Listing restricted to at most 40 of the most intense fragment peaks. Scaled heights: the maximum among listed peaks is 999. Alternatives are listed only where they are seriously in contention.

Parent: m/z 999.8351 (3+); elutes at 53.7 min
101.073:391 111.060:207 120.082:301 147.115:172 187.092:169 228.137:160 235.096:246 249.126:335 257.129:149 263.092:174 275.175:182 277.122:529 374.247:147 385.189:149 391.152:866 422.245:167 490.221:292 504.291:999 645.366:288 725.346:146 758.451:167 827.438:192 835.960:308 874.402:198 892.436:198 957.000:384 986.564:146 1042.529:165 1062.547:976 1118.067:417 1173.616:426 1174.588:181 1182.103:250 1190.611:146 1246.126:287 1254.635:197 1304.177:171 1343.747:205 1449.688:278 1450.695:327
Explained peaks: 147.115 [y1 +K], 275.175 [y2 +Q], 374.247 [y3 +V], 645.366 [y6 +AAE], 758.451 [y7 +I], 986.564 [y9 +DI], 957.000 [y16++], 1062.547 [y18++ +PN], 1190.611 [y20++ +QQ], 1254.635 [y21++ +Q], 1304.177 [y22++ +V], 263.092 [b2 +MM], 391.152 [b3 +Q], 490.221 [b4 +V], 874.402 [b7 +QQQ], 1118.067 [y19-NH3++], 1182.103 [y20-NH3++], 1246.126 [y21-NH3++], 235.096 [a2], 228.137 [QV internal], 257.129 [QQ internal], 385.189 [QQQ internal], 101.073 [immonium Q]
Sequences that fit:
1. MMQVQQQPNPEQEKEWDIIAAEVQK - 99%
Modifications: none | Precursor error: +15.4 ppm | Share of listed intensity explained: 56% | Backbone bonds with an ion: 12 of 24 | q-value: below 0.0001 | Order taken from the database: P8-N9, P10-W16, D17-I18, A20-E22

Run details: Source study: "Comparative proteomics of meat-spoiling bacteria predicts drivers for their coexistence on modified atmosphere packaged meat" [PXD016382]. Recorded for this sample: material: bacterial cells; medium: meat simulation medium; time: exponential growth phase. The peptides come from proteins digested with trypsin. Spectra from Q Exactive HF-X, fragmentation method HCD.